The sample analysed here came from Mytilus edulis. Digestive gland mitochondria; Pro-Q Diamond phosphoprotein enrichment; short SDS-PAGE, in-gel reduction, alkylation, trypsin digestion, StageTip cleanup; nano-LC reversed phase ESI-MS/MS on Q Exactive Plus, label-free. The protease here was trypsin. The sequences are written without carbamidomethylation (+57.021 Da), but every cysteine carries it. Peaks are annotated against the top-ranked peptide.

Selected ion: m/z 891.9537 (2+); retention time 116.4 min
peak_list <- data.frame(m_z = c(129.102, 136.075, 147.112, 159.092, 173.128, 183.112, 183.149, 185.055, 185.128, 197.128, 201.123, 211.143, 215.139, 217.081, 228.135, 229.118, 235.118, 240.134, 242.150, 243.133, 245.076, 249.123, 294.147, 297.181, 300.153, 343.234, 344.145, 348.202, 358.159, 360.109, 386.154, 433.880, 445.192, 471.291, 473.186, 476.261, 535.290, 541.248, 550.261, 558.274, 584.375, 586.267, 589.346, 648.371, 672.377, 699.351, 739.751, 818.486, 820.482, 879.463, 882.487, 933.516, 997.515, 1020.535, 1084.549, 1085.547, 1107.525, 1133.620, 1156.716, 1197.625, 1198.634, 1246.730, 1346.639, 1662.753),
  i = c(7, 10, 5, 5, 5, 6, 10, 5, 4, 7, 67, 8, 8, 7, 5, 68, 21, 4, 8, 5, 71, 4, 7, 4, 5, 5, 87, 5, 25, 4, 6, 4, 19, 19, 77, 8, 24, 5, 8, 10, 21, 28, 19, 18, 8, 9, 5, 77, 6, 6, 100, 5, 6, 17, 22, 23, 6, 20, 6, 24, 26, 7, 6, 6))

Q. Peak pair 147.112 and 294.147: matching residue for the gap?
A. The peaks are 147.035 apart, matching methionine (M) with oxidation with residue mass 147.035.

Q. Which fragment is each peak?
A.
- 129.102: y1-H2O
- 147.112: y1
- 185.128: internal AL
- 201.123: a2
- 215.139: internal EI-CO
- 217.081: internal DE-CO
- 229.118: b2
- 235.118: internal PH
- 242.150: internal IGA
- 243.133: internal EI
- 245.076: internal DE
- 294.147: y2
- 343.234: y3-CH4SO
- 344.145: b3
- 348.202: internal PHI
- 358.159: internal LDE
- 445.192: a4
- 471.291: y5-CH4SO
- 473.186: b4
- 476.261: internal PHIGA
- 535.290: y5
- 558.274: a5
- 584.375: y6-CH4SO
- 586.267: b5
- 589.346: internal PHIGAL
- 648.371: y6
- 699.351: b6
- 818.486: y8-CH4SO
- 882.487: y8
- 933.516: y9-CH4SO
- 997.515: y9
- 1084.549: y10
- 1085.547: y10 isotope
- 1133.620: y11-CH4SO
- 1197.625: y11
- 1198.634: y11 isotope

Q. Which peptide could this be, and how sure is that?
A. DLDEILSDPHIGALM[Oxidation]K, probability 0.99

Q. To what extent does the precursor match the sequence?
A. m/z calculated: 891.9508. Resulting error: +3.3 ppm.

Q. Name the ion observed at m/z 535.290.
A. Peak at m/z 535.290, assigned y5: the last 5 residues (GALMK), charge 1+.

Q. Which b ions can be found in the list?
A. b2, b3, b4, b5 and b6.